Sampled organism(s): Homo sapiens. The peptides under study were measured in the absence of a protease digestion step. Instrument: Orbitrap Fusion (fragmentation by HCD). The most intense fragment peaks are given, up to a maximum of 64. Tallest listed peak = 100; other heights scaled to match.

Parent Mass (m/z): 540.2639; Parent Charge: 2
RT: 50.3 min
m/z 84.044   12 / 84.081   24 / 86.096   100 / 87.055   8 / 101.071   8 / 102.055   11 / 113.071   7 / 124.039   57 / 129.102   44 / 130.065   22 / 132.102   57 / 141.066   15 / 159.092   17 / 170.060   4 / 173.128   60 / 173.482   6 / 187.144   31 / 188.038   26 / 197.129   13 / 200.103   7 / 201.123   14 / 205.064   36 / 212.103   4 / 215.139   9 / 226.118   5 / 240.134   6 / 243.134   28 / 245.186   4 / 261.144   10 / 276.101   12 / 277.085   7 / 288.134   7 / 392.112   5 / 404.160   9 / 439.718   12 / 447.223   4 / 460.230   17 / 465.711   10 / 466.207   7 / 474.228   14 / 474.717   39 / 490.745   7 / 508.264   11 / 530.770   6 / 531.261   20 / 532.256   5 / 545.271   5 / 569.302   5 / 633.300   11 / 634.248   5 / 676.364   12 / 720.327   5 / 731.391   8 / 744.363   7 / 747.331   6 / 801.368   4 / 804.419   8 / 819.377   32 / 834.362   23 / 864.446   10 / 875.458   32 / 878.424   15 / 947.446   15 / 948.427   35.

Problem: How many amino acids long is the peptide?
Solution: 9 residues in total.

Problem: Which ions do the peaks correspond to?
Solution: 84.044 [immonium E-18], 84.081 [immonium K-17], 86.096 [immonium L/I], 101.071 [immonium Q], 102.055 [immonium E], 132.102 [y1], 141.066 [b2-64], 159.092 [immonium W], 200.103 [int AQ], 205.064 [b2], 212.103 [b3-64], 243.134 [y2-18], 261.144 [y2], 276.101 [b3], 288.134 [int TW], 404.160 [b4], 447.223 [y3], 465.711 [b8-18^2+], 466.207 [b8-17^2+], 474.717 [b8^2+], 508.264 [precursor-64^2+], 531.261 [precursor-18^2+], 532.256 [b5], 545.271 [int KTWE], 569.302 [b6-64], 633.300 [b6], 676.364 [y5], 801.368 [b7-18], 804.419 [y6], 819.377 [b7], 875.458 [y7], 948.427 [b8]

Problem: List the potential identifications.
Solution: {"GM[Oxidation]AQKTWEL": "99%"}
Apparently also in the isolation window: SLM[Oxidation]EDKNLL [z=2] - 201.123 [b2], 245.186 [y2], 720.327 [b6], 731.391 [y6], 834.362 [b7], 878.424 [y7], 947.446 [b8]